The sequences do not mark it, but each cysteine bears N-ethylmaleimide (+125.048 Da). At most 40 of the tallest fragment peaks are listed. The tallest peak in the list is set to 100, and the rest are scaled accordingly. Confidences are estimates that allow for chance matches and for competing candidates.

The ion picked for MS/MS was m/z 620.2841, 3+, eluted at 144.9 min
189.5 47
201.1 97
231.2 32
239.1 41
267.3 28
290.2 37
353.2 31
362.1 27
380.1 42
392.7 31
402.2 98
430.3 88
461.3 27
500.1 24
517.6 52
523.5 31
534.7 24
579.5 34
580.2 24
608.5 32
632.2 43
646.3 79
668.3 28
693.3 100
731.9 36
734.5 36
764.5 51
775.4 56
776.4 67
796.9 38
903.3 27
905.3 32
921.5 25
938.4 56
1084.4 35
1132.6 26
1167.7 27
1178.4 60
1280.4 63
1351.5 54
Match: HELQANCYEEVKDR [0.99]
Modified residues: only the fixed ones | Chemical formula: C78H119N23O28S | Theoretical neutral mass: 1857.8316 Da | Backbone bonds with an ion: 10 of 13 | Residues the ladder does not order: H1-E2, V11-K12, D13-R14
Matched peaks: b6 693.3, y5 646.3, y9 1280.4, y6 775.4, y7 938.4, y10 1351.5, y4 517.6, b3 380.1, a2 239.1, y12++ 796.9, y2 290.2, b8 1084.4, b2 267.3, b7++ 461.3, b3-H2O 362.1, b7-H2O 903.3, b7 921.5, y4-NH3 500.1

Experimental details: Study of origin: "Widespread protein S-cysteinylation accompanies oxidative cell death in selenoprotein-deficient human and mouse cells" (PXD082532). Species listed for the study: Homo sapiens and Mus musculus. Sample conditions: extract: in-gel tryptic digest. Proteolysis: trypsin. Instrument used: Orbitrap Fusion Lumos. Fragmentation used: HCD. The fragment scans are low resolution (about ±0.5 m/z).